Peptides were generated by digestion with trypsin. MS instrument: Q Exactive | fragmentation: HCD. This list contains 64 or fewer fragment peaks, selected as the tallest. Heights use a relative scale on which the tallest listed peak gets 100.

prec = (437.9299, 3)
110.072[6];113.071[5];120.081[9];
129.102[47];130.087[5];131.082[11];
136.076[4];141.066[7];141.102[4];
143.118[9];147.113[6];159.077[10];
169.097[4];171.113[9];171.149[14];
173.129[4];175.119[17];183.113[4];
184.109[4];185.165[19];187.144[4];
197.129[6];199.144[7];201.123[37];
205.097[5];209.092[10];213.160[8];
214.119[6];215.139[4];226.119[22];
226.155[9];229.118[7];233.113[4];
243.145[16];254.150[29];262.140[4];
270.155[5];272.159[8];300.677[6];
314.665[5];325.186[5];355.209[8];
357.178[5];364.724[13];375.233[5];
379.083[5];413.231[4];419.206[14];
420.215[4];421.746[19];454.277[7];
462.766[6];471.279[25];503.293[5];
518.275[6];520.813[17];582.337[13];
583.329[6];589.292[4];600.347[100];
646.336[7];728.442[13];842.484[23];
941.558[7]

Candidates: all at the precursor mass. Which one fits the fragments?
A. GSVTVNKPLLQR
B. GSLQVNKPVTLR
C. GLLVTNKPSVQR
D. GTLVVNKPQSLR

Answer D: GTLVVNKPQSLR. b and y ion matches: 1 for A, 1 for B, 2 for C and 14 for D.

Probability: 99%
Annotated peaks: [(600.347, "y5"), (201.123, "int(SL)"), (254.150, "b3-H2O"), (471.279, "y8++"), (842.484, "y7"), (226.119, "int(PQ)"), (421.746, "y7++"), (185.165, "int(LV-CO)"), (520.813, "y9++"), (175.119, "y1"), (243.145, "y4-H2O++"), (171.149, "int(VV-CO)"), (728.442, "y6"), (364.724, "y6++"), (582.337, "y5-H2O"), (131.082, "a2"), (159.077, "b2"), (226.155, "int(KP)"), (213.160, "int(LV)"), (272.159, "b3"), (199.144, "int(VV)"), (941.558, "y8"), (141.066, "b2-H2O"), (197.129, "int(TL-H2O)"), (214.119, "int(VN)"), (300.677, "y5++"), (462.766, "y8-NH3++"), (503.293, "y4"), (375.233, "y3"), (215.139, "int(TL)"), (183.113, "int(SL-H2O)"), (187.144, "int(TL-CO)"), (173.129, "int(SL-CO)"), (413.231, "y7-NH3++")]